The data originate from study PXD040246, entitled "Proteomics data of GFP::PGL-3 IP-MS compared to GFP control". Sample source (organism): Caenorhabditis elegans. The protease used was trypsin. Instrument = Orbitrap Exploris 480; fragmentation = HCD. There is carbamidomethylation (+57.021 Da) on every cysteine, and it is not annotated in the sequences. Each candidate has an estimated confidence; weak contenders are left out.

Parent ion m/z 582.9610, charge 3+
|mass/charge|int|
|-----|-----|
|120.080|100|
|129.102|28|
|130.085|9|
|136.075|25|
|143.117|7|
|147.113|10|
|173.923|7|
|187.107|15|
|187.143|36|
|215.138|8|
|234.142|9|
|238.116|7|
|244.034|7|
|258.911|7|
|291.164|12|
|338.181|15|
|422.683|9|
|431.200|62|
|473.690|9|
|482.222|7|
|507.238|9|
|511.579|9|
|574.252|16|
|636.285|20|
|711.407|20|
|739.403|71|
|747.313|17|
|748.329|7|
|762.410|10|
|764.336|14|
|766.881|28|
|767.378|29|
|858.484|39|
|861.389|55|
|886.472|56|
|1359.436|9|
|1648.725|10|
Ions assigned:
y1+ 147.113
y2+ 234.142
y3+ 291.164
y5+ 507.238
y6+ 636.285
y7+ 764.336
y8+ 861.389
y8++ 431.200
y14++ 766.881
b7+ 739.403
b8+ 886.472
y1-H2O+ 129.102
y1-NH3+ 130.085
y7-NH3+ 747.313
y8-NH3++ 422.683
a2+ 187.107
a7+ 711.407
imm. F 120.080
y14++ isotope 767.378
Likeliest peptide: DVLRPSAFPQETDGSK
Est. probability: 0.99
Close rivals: none
Calculated monoisotopic mass: 1745.8584 Da
Bond coverage: 9 of 15
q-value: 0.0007
Organism: Caenorhabditis elegans
Precursor neutral mass: 1745.861 Da